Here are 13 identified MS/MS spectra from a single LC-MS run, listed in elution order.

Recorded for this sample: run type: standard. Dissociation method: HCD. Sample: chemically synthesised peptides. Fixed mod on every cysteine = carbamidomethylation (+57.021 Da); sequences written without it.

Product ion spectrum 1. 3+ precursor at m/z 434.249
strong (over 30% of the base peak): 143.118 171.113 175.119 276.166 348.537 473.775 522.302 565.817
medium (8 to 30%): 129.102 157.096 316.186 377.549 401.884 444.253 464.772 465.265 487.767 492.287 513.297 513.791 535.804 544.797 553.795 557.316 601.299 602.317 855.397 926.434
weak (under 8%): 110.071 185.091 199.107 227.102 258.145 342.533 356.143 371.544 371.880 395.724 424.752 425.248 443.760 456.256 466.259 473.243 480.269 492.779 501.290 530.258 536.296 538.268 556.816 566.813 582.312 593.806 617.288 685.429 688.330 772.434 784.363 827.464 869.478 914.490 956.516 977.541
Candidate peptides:
1. GLSPPARPHGRR, probable
Modifications: none; Explained intensity: 52%
Labelled peaks: Imm-H at 110.07; a_2 at 143.12; int SP-CO at 157.10; b_2 at 171.11; y_1 at 175.12; int SP at 185.09; b_3 at 258.15; y_9^3 at 348.54; y_10^3 at 377.55; y_7^2 at 425.25; y_8-NH3^2 at 465.27; y_8^2 at 473.78; y_9-NH3^2 at 513.79; y_9^2 at 522.30; y_10-H2O^2 at 556.82; y_10^2 at 565.82

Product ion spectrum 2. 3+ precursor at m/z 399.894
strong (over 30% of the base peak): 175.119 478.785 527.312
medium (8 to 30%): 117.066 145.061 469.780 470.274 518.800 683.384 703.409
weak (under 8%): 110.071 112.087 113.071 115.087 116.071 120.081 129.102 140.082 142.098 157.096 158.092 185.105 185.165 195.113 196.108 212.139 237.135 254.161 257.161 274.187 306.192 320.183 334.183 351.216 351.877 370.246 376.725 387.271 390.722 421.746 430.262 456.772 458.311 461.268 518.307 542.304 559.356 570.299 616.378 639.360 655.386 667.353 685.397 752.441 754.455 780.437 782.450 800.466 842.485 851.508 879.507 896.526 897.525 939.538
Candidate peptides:
1. GSPPRSGTALVR, confident
Modifications: none; Explained intensity: 75%
Labelled peaks: Imm-R-NH3 at 112.09; a_2 at 117.07; b_2 at 145.06; y_1-NH3 at 158.09; y_1 at 175.12; int PP at 195.11; int PR at 254.16; y_2-NH3 at 257.16; y_2 at 274.19; int PPR at 351.22; y_10^3 at 351.88; y_3-NH3 at 370.25; y_3 at 387.27; y_8-NH3^2 at 421.75; y_8^2 at 430.26; y_4 at 458.31; y_9-H2O^2 at 469.78; y_9-NH3^2 at 470.27; y_9^2 at 478.79; y_10-H2O^2 at 518.31; y_10-NH3^2 at 518.80; y_10^2 at 527.31; y_5 at 559.36; int PRSGTA at 570.30; y_6 at 616.38; y_7-H2O at 685.40; y_7 at 703.41; y_8-NH3 at 842.49; y_9-NH3 at 939.54

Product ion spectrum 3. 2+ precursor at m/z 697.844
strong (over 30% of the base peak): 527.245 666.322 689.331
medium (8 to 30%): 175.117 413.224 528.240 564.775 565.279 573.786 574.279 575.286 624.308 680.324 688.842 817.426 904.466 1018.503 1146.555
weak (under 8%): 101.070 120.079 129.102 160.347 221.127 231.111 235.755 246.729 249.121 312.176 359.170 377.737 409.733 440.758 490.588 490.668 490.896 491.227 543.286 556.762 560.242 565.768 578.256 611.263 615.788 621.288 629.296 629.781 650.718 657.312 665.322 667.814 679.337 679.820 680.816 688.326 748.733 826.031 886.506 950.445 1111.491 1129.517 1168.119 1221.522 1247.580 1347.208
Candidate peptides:
1. FTQNSQLYTHR, confident
Modifications: none; Explained intensity: 46%
Labelled peaks: Imm-Q at 101.07; Imm-F at 120.08; y_1 at 175.12; a_2 at 221.13; b_2-H2O at 231.11; b_2 at 249.12; y_2 at 312.18; b_3-H2O at 359.17; y_3 at 413.22; b_4 at 491.23; b_5-H2O at 560.24; y_9-H2O^2 at 564.78; y_9-NH3^2 at 565.28; y_9^2 at 573.79; b_5 at 578.26; y_10-NH3^2 at 615.79; y_10^2 at 624.31; p-H2O^2 at 688.84; p-NH3^2 at 689.33; y_6 at 817.43; y_7 at 904.47; y_8 at 1018.50; y_9-NH3 at 1129.52; y_9 at 1146.56

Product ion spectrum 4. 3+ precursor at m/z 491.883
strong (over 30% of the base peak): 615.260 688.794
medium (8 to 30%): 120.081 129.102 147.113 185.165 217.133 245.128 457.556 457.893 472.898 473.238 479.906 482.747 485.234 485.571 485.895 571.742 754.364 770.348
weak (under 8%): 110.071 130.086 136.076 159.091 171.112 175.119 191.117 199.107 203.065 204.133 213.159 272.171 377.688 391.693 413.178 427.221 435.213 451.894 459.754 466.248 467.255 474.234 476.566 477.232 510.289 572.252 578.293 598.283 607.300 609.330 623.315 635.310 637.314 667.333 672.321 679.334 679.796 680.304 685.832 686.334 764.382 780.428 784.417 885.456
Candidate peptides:
1. PFSCAECGRSFR, probable
Modifications: only the fixed ones; Explained intensity: 40%
Labelled peaks: Imm-F at 120.08; y_1 at 175.12; a_2 at 217.13; b_2 at 245.13; y_6^2 at 391.69; y_9^2 at 571.74; y_10^2 at 615.26; y_11-H2O^2 at 679.80; y_11-H2O^2 isotope at 680.30; y_11^2 at 688.79

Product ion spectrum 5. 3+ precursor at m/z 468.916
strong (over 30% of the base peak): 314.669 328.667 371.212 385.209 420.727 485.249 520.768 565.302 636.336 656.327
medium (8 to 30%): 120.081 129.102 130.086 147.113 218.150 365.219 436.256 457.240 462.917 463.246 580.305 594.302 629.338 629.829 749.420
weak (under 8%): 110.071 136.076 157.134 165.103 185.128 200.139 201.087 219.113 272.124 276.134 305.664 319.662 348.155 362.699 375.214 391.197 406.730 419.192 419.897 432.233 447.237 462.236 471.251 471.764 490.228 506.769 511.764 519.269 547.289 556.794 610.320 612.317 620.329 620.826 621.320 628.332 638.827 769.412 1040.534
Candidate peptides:
1. FQRSHLAEAFAK, confident
Modifications: none; Explained intensity: 77%
Labelled peaks: Imm-H at 110.07; Imm-F at 120.08; y_1-H2O at 129.10; y_1-NH3 at 130.09; y_1 at 147.11; int LA-CO at 157.13; int LA at 185.13; y_2-H2O at 200.14; int AE at 201.09; y_2 at 218.15; int AF at 219.11; int AEA at 272.12; b_2 at 276.13; b_5-H2O^2 at 319.66; b_5^2 at 328.67; int EAF at 348.16; y_3 at 365.22; y_7^2 at 375.21; b_6^2 at 385.21; int AEAF at 419.19; y_11^3 at 419.90; b_7^2 at 420.73; b_3 at 432.23; y_4 at 436.26; p-H2O^3 at 462.92; p-NH3^3 at 463.25; b_8^2 at 485.25; b_9-H2O^2 at 511.76; b_4 at 519.27; b_9^2 at 520.77; y_5-H2O at 547.29; y_10-NH3^2 at 556.79; y_5 at 565.30; b_10^2 at 594.30; y_11-H2O^2 at 620.33; a_5 at 628.33; y_11^2 at 629.34; y_6 at 636.34; b_5 at 656.33; y_7 at 749.42; b_6 at 769.41; b_9 at 1040.53

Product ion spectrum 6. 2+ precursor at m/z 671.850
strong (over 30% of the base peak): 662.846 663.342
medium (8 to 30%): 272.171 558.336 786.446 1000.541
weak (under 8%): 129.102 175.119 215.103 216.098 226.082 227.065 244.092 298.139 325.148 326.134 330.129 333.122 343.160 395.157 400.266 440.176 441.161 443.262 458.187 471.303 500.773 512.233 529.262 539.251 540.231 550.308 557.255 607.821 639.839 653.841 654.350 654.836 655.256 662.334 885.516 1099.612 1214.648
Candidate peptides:
1. QDVDVDLSAKPR, confident
Modifications: none; Explained intensity: 94%
Labelled peaks: y_1 at 175.12; int DV at 215.10; a_2 at 216.10; b_2-H2O at 226.08; b_2-NH3 at 227.07; b_2 at 244.09; y_2 at 272.17; b_3-H2O at 325.15; b_3-NH3 at 326.13; int DVD at 330.13; b_3 at 343.16; y_3 at 400.27; b_4-H2O at 440.18; b_4-NH3 at 441.16; y_8^2 at 443.26; b_4 at 458.19; y_4 at 471.30; y_9^2 at 500.77; a_5 at 529.26; b_5-H2O at 539.25; b_5-NH3 at 540.23; y_10^2 at 550.31; b_5 at 557.26; y_5 at 558.34; y_11^2 at 607.82; b_6-NH3 at 655.26; p-H2O^2 at 662.85; p-NH3^2 at 663.34; y_7 at 786.45; y_8 at 885.52; y_9 at 1000.54; y_10 at 1099.61

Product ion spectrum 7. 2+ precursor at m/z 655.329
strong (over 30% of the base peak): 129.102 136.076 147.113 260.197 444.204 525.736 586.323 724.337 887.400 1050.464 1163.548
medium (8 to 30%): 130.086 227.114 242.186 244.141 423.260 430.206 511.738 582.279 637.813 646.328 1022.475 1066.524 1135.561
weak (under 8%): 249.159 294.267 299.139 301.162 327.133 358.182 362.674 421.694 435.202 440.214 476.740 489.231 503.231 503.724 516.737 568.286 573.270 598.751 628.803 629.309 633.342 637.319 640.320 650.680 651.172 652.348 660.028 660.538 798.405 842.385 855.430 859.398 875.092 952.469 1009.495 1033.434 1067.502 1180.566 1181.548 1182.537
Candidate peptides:
1. SRGGPGPDYYLK, confident
Modifications: none; Explained intensity: 86%
Labelled peaks: y_1-H2O at 129.10; y_1-NH3 at 130.09; Imm-Y at 136.08; y_1 at 147.11; b_2-NH3 at 227.11; y_2-H2O at 242.19; b_2 at 244.14; y_2 at 260.20; int YY-CO at 299.14; b_3 at 301.16; int YY at 327.13; b_4 at 358.18; b_8^2 at 362.67; y_3 at 423.26; b_9-H2O^2 at 435.20; int YYL at 440.21; b_9^2 at 444.20; y_8^2 at 476.74; b_10^2 at 525.74; b_11-H2O^2 at 573.27; b_11^2 at 582.28; y_4 at 586.32; p-H2O^2 at 646.33; b_8 at 724.34; y_6 at 798.41; y_7 at 855.43; b_9 at 887.40; y_8 at 952.47; y_9 at 1009.50; a_10 at 1022.48; b_10-NH3 at 1033.43; b_10 at 1050.46; y_10 at 1066.52; a_11 at 1135.56; b_11 at 1163.55

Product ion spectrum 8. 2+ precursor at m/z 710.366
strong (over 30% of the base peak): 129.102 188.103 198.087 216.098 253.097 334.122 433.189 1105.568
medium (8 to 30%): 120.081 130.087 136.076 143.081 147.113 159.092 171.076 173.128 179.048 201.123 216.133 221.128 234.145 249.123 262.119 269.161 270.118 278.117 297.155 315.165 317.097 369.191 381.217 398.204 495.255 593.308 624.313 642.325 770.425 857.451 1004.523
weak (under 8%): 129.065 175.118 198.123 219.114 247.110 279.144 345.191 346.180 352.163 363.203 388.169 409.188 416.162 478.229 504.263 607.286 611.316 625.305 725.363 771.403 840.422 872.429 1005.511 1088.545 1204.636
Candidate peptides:
1. NTVTFSKFNFSK, confident
Modifications: none; Explained intensity: 54%
Labelled peaks: Imm-F at 120.08; y_1-H2O at 129.10; y_1-NH3 at 130.09; y_1 at 147.11; int TV-CO at 173.13; a_2 at 188.10; b_2-H2O at 198.09; int TV at 201.12; b_2 at 216.10; y_2-H2O at 216.13; int TF-CO at 221.13; y_2 at 234.15; int TF at 249.12; int FN at 262.12; b_3-H2O at 297.16; b_3 at 315.17; y_3-H2O at 363.20; y_3 at 381.22; b_4-H2O at 398.20; int FNF at 409.19; y_4-NH3 at 478.23; y_4 at 495.26; y_5-H2O at 624.31; y_5-NH3 at 625.31; y_5 at 642.33; y_6 at 770.43; y_7-NH3 at 840.42; y_7 at 857.45; y_8 at 1004.52; y_9-NH3 at 1088.55; y_9 at 1105.57; y_10 at 1204.64

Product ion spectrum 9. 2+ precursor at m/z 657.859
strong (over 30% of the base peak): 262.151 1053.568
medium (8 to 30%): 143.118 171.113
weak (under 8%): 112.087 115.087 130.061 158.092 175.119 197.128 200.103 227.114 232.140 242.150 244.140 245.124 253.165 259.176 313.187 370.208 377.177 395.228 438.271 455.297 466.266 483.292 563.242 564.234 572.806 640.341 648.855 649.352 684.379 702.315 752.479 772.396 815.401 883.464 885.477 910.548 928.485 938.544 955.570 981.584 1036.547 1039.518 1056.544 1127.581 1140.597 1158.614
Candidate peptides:
1. GLAQLLRGEDSR, confident
Modifications: none; Explained intensity: 88%
Labelled peaks: Imm-R-NH3 at 112.09; a_2 at 143.12; y_1-NH3 at 158.09; b_2 at 171.11; y_1 at 175.12; int AQ at 200.10; b_3 at 242.15; y_2-H2O at 244.14; y_2-NH3 at 245.12; y_2 at 262.15; int LAQ at 313.19; b_4 at 370.21; y_3 at 377.18; a_5 at 455.30; b_5-NH3 at 466.27; b_5 at 483.29; y_5 at 563.24; y_10^2 at 572.81; p-H2O^2 at 648.86; p-NH3^2 at 649.35; y_6-NH3 at 702.32; b_7 at 752.48; y_7-NH3 at 815.40; a_9 at 910.55; y_8-NH3 at 928.49; b_9 at 938.54; b_10-NH3 at 1036.55; b_10 at 1053.57; y_9-NH3 at 1056.54; y_10-NH3 at 1127.58; b_11 at 1140.60

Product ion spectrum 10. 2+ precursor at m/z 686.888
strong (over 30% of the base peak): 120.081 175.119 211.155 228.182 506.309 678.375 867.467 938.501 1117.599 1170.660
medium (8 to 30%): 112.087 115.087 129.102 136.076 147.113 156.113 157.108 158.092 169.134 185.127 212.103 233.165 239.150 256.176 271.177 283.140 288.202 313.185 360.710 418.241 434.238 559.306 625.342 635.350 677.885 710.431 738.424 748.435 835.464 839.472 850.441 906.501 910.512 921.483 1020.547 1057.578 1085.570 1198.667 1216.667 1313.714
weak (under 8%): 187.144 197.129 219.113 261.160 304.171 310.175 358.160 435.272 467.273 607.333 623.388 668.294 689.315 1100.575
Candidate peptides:
1. RVPNASLEAFLR, confident
Modifications: none; Explained intensity: 83%
Labelled peaks: Imm-R-NH3 at 112.09; Imm-F at 120.08; y_1-H2O at 157.11; y_1-NH3 at 158.09; int VP-CO at 169.13; y_1 at 175.12; int VP at 197.13; int PN at 212.10; int AF at 219.11; a_2 at 228.18; int FL-CO at 233.17; b_2-NH3 at 239.15; b_2 at 256.18; int FL at 261.16; y_2-NH3 at 271.18; int PNA at 283.14; y_2 at 288.20; b_6-H2O^2 at 304.17; b_7-H2O^2 at 360.71; y_7^2 at 418.24; b_8^2 at 434.24; y_3 at 435.27; b_4 at 467.27; y_4 at 506.31; y_10^2 at 559.31; b_6-H2O at 607.33; b_6 at 625.34; y_5 at 635.35; p-H2O^2 at 677.89; p-NH3^2 at 678.38; a_7 at 710.43; b_7 at 738.42; y_6 at 748.44; y_7 at 835.46; a_8 at 839.47; b_8-NH3 at 850.44; b_8 at 867.47; y_8 at 906.50; a_9 at 910.51; b_9-NH3 at 921.48; b_9 at 938.50; y_9 at 1020.55; a_10 at 1057.58; b_10 at 1085.57; y_10-NH3 at 1100.58; y_10 at 1117.60; a_11 at 1170.66; b_11 at 1198.67; y_11 at 1216.67

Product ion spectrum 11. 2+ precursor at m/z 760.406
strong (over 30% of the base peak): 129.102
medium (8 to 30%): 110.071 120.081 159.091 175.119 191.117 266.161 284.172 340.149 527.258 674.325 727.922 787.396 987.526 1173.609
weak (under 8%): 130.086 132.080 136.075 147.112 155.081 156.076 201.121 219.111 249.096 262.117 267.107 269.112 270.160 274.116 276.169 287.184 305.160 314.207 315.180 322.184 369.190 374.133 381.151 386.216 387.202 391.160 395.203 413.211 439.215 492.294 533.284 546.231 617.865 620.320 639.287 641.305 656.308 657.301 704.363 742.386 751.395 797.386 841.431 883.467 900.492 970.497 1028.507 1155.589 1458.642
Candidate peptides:
1. AFKWSLIFNEHK, confident
Modifications: none; Explained intensity: 77%
Labelled peaks: Imm-H at 110.07; Imm-F at 120.08; y_1-H2O at 129.10; y_1-NH3 at 130.09; y_1 at 147.11; Imm-W at 159.09; a_2 at 191.12; int SL at 201.12; b_2 at 219.11; int EH-H2O at 249.10; int FN at 262.12; y_2-H2O at 266.16; int EH at 267.11; int WS at 274.12; int FK at 276.17; y_2 at 284.17; int KW-CO at 287.18; int SLI at 314.21; int KW at 315.18; int WSL-H2O at 369.19; int NEH at 381.15; int WSL at 387.20; int FNE at 391.16; y_3-H2O at 395.20; y_3 at 413.21; y_4 at 527.26; b_4 at 533.28; b_5 at 620.32; y_5-H2O at 656.31; y_5-NH3 at 657.30; y_5 at 674.33; p-H2O^2 at 751.40; y_6 at 787.40; y_7-NH3 at 883.47; y_7 at 900.49; y_8-NH3 at 970.50; y_8 at 987.53; y_9-H2O at 1155.59; y_9 at 1173.61

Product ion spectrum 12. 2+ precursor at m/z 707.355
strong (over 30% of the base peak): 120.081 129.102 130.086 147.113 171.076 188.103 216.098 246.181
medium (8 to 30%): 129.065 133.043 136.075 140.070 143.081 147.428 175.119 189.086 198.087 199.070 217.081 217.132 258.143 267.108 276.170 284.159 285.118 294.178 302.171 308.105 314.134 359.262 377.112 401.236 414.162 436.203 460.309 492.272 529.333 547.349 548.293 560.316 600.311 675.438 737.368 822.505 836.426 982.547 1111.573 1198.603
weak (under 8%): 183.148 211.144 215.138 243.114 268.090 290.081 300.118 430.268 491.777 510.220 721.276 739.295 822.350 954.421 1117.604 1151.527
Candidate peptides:
1. NTSECFKSTLVK, confident
Modifications: only the fixed ones; Explained intensity: 74%
Labelled peaks: Imm-F at 120.08; y_1-H2O at 129.10; y_1-NH3 at 130.09; Imm-C(cam) at 133.04; y_1 at 147.11; int TS-H2O at 171.08; a_2 at 188.10; int TS at 189.09; b_2-H2O at 198.09; b_2-NH3 at 199.07; int TL at 215.14; b_2 at 216.10; int SE at 217.08; y_2 at 246.18; int FK at 276.17; int STL-H2O at 284.16; b_3-H2O at 285.12; int EC at 290.08; int STL at 302.17; int CF at 308.11; y_3 at 359.26; int SEC at 377.11; int STLV at 401.24; b_4-H2O at 414.16; int KSTL at 430.27; int CFK at 436.20; y_4 at 460.31; y_8^2 at 491.78; y_5-H2O at 529.33; y_5 at 547.35; y_6 at 675.44; y_7 at 822.51; y_8 at 982.55; y_9 at 1111.57; y_10 at 1198.60

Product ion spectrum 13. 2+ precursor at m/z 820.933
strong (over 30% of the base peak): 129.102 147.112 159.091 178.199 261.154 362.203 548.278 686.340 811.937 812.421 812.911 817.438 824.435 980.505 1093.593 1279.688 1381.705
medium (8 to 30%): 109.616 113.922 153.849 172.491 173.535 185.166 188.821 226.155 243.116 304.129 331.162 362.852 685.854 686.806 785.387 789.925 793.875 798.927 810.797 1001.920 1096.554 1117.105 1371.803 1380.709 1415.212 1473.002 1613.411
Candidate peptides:
1. VIRWFDYLWTNK, confident
Modifications: none; Explained intensity: 54%
Labelled peaks: y_1-H2O at 129.10; y_1 at 147.11; Imm-W at 159.09; a_2 at 185.17; y_2 at 261.15; y_3 at 362.20; y_4 at 548.28; p-H2O^2 at 811.94; p-NH3^2 at 812.42; b_6 at 817.44; y_6 at 824.44; b_7 at 980.51; b_8 at 1093.59; b_9 at 1279.69; b_10 at 1380.71